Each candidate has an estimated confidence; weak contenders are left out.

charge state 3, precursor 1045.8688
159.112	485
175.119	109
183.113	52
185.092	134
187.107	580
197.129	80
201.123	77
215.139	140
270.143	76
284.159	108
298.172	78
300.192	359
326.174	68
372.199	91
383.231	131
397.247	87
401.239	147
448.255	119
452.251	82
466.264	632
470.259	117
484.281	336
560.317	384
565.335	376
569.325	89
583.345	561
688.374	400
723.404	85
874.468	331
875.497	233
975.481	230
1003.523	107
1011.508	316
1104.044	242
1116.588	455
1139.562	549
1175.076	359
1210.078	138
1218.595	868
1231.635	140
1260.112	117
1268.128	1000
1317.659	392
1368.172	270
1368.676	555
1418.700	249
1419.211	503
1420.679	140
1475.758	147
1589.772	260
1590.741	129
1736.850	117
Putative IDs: {"SVLSTTVASADLAGRFPSGSDLESVQGSLQR": "leaning, 80%", "SVLTSTVASADLAGRFPSGSDLESVQGSLQR": "doubtful, 10%"}
Measured neutral mass: 3134.585 Da
Fragment matches under the best match:
* 187.107 = b2
* 1419.211 = y28(2+) M+1
* 159.112 = a2
* 1116.588 = y10
* 688.374 = b7
* 560.317 = y5
* 1175.076 = b24(2+)
* 300.192 = b3
* 874.468 = y8
* 1418.700 = y28(2+)
* 401.239 = internal VLST
* 1231.635 = y11
* 470.259 = b5-H2O
* 175.119 = y1
* 1003.523 = y9

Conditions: Hand-picked colonies rinsed in filtered seawater, collected on 0.2 µm filters and flash frozen; SDS protein extraction, tube-gel trypsin digestion; 4 h C18 nanoLC gradient on a Q Exactive HF, MS1 m/z 380-1280, data-dependent acquisition. Conditions of this sample: organism: Trichodesmium; material: colonies of mixed morphology; setting: open ocean surface, subtropical Atlantic; extract: SDS protein extract, tryptic digest. Digestion of the proteins employed trypsin. Spectrometer: Q Exactive HF.